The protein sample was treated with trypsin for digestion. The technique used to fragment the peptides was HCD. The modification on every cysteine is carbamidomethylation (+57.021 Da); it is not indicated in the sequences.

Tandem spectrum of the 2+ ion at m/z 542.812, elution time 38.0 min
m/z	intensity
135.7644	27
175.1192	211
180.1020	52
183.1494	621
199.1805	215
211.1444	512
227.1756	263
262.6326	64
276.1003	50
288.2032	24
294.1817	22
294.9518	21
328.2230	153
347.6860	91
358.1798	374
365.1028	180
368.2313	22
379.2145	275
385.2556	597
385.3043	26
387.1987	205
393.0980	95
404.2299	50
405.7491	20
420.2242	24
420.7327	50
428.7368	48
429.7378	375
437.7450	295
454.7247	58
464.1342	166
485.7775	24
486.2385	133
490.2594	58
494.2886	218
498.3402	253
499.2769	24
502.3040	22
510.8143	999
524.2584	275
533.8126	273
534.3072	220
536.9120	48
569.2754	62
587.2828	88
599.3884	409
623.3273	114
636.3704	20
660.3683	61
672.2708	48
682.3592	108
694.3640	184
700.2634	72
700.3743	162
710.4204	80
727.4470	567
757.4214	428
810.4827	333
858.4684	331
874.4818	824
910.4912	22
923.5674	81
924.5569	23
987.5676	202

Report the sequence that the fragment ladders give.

Precursor: m/z 542.812; charge: 2+; neutral mass: 1083.609 Da.

The y ions, taken from the C-terminus, build up from water plus a proton (19.018):
y1 175.1192: +156.1014 = R
y2 288.2032: +113.0840 = L/I
y3 385.2556: +97.0524 = P
y4 498.3402: +113.0846 = L/I
y5 599.3884: +101.0482 = T
y6 727.4470: +128.0586 = Q
y7 874.4818: +147.0348 = M(+15.99)
y8 987.5676: +113.0858 = L/I
From the final y ion to the whole peptide (MH+): 97.05 = P

The b series is read from the N-terminus and starts from a proton (1.007):
b2 211.1444: +210.1371 = a gap that may be L/I + P (this step gives no order)
b3 358.1798: +147.0354 = M(+15.99)
b4 486.2385: +128.0587 = Q
b5 587.2828: +101.0443 = T
b6 700.3743: +113.0915 = L/I
Gap between the last b ion and the whole peptide (MH+, less water): 366.23 = a gap (residues unknown)

The peptide that matches is PLM(+15.99)QTLPLR, with a calculated mass of 1083.611 Da. The mass differences alone cannot distinguish L from I.

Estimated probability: 99%
Peak assignments: y1 = 175.1192 | a2 = 183.1494 | b2 = 211.1444 | internal-M(+15.99)Q = 276.1003 | y2 = 288.2032 | b3-64 = 294.1817 | b3 = 358.1798 | y3-17 = 368.2313 | y3 = 385.2556 | y7-64^2+ = 405.7491 | y7-18^2+ = 428.7368 | y7^2+ = 437.7450 | y8-17^2+ = 485.7775 | b4 = 486.2385 | y8^2+ = 494.2886 | y4 = 498.3402 | p-64^2+ = 510.8143 | p-18^2+ = 533.8126 | b5-18 = 569.2754 | b5 = 587.2828 | y5 = 599.3884 | b6-64 = 636.3704 | b6-18 = 682.3592 | b6 = 700.3743 | y6-17 = 710.4204 | y6 = 727.4470 | y7-64 = 810.4827 | y7 = 874.4818 | y8-64 = 923.5674 | y8 = 987.5676